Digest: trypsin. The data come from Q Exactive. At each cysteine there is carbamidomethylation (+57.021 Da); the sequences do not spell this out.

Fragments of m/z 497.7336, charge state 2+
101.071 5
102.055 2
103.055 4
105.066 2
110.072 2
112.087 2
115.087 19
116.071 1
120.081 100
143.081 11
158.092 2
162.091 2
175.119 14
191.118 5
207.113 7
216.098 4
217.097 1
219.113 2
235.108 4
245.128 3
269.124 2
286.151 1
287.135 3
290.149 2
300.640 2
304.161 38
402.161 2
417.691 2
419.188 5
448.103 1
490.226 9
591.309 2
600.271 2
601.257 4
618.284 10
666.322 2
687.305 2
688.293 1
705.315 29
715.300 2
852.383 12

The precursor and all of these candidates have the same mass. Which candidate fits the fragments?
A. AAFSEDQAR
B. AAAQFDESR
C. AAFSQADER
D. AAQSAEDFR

Candidate C.

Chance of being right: 99%
Annotated peaks:
175.119: y1
304.161: y2
419.188: y3
490.226: y4
618.284: y5
705.315: y6
852.383: y7
143.081: b2
290.149: b3
158.092: y1-17
286.151: y2-18
287.135: y2-17
402.161: y3-17
600.271: y5-18
601.257: y5-17
300.640: y5-18^2
687.305: y6-18
688.293: y6-17
417.691: y7-18^2
115.087: a2
191.118: internal AF-28
207.113: internal FS-28
216.098: internal SQ
217.097: internal FS-18
219.113: internal AF
235.108: internal FS
101.071: immonium Q
102.055: immonium E
112.087: immonium R-17
120.081: immonium F